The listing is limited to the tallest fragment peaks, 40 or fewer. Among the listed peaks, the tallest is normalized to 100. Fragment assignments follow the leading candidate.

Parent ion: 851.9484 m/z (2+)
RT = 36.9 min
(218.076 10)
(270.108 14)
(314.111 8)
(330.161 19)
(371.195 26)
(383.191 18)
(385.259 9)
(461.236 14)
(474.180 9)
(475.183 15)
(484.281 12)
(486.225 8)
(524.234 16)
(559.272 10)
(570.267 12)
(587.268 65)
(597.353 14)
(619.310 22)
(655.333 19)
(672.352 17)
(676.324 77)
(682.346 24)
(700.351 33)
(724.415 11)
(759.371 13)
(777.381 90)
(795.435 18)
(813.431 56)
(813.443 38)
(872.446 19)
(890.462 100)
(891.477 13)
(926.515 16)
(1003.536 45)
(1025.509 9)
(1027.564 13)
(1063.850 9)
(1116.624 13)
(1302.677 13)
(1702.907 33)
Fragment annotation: 461.236 -> y4, 619.310 -> y6, 676.324 -> y7, 777.381 -> y8, 890.462 -> y9, 1003.536 -> y10, 1116.624 -> y11, 1302.677 -> y13, 330.161 -> b3, 587.268 -> b6, 700.351 -> b7, 813.431 -> b8, 926.515 -> b9, 1027.564 -> b10, 759.371 -> y8-H2O, 872.446 -> y9-H2O, 383.191 -> b4-H2O, 682.346 -> b7-H2O, 795.435 -> b8-H2O, 559.272 -> a6, 672.352 -> a7
Leading candidate: SEIAGELILTGGTDAQK
Chance of being right: 0.99
Modified residues: none; Molecular formula: C72H123N19O28; Calculated monoisotopic mass: 1701.8785 Da; Bonds covered: 9 of 16; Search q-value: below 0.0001; Protein match: Acyl-CoA dehydrogenase (CCNA_03184, A0A0H3CAZ0); Protein positions: 263-279; Organism: Caulobacter vibrioides; Observed mass: 1701.882 Da

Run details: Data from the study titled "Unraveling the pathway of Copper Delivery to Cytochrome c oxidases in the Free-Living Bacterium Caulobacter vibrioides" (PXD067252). The specimen is from Caulobacter vibrioides NA1000. Proteins were subjected to digestion with trypsin. MS used: timsTOF Pro.